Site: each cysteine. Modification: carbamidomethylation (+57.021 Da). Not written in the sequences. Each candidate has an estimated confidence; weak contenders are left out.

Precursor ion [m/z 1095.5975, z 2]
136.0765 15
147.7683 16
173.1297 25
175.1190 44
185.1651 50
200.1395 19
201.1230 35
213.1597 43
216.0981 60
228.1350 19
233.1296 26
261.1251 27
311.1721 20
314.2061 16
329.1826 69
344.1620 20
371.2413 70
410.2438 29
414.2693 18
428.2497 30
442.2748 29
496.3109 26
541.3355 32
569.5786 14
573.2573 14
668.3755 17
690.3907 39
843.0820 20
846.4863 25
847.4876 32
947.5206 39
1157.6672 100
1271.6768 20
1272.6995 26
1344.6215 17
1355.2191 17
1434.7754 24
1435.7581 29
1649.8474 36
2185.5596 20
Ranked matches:
1. VLTNIGSAYNPITGVFTAPVR: 0.99
Modified residues: none | Molecular formula: C100H160N26O29 | Share of listed intensity explained: 66% | Cleavages seen: 12 of 20 | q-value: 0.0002 | Protein match: Complement C1q-like protein 2 (LOC106609001, A0A1S3SEM2) | Position in protein: 104-124 | Taxon: Salmo salar | Residues the ladder does not order: V1-L2, G6-A8, Y9-N10, P11-I12, G14-V15, F16-T17, P19-V20
Peak labels: y_1 = 175.1190, y_3 = 371.2413, y_4 = 442.2748, y_6 = 690.3907, y_8 = 846.4863, y_9 = 947.5206, y_11 = 1157.6672, y_13 = 1434.7754, y_16 = 1649.8474, b_2 = 213.1597, b_3 = 314.2061, b_4 = 428.2497, b_5 = 541.3355, b_4-H2O = 410.2438, a_2 = 185.1651, internal NI-CO = 200.1395, internal TN = 216.0981, internal NI = 228.1350, internal LTN-H2O = 311.1721, internal LTN = 329.1826, Imm-Y = 136.0765

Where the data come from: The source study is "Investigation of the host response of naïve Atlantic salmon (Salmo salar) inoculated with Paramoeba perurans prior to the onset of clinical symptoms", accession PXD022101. Taxonomy: Salmo salar. Sample conditions: material: blood serum. The protease used was trypsin. Fragment spectra were generated by HCD and measured on Q Exactive.